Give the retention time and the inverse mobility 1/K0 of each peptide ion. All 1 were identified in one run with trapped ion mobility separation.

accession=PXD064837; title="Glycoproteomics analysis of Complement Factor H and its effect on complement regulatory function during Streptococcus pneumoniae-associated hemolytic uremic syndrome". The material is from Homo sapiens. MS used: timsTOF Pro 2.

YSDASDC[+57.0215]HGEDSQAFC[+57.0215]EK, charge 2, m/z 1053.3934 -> 1/K0 1.120, RT 6.3 min